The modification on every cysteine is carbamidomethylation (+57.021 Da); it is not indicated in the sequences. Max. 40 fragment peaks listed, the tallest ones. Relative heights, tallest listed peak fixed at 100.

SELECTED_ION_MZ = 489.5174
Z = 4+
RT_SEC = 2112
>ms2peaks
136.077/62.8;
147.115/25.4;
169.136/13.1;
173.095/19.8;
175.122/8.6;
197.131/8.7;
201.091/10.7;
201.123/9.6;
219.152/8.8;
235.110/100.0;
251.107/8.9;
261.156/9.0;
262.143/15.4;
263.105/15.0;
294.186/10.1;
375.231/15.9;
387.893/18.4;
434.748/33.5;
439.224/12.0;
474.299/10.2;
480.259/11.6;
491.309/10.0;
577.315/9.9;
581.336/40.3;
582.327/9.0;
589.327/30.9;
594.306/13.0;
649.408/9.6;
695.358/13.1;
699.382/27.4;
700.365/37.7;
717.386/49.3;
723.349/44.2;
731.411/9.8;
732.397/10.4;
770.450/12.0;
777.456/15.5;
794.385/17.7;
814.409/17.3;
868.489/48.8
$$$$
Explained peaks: 175.122 y1 +R | 868.489 y7 | 434.748 y7^2 | 581.336 y10^2 +PPV | 387.893 y10^3 | 480.259 b4 | 594.306 b5 +N | 723.349 b6 +E | 794.385 b7 +A | 695.358 a6 | 294.186 int(PPV)
Potential peptides: {"RPPENEAPPVPFLHAQR": "very likely"}
Mods: none
Theoretical neutral mass: 1954.0173 Da
Share of listed intensity explained: 30%
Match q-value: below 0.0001
Species: Homo sapiens

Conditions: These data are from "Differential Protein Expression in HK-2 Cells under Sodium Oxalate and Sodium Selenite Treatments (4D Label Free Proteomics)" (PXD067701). The material is from Homo sapiens. The proteins had been digested by trypsin. MS/MS on Q Exactive, fragmentation by HCD.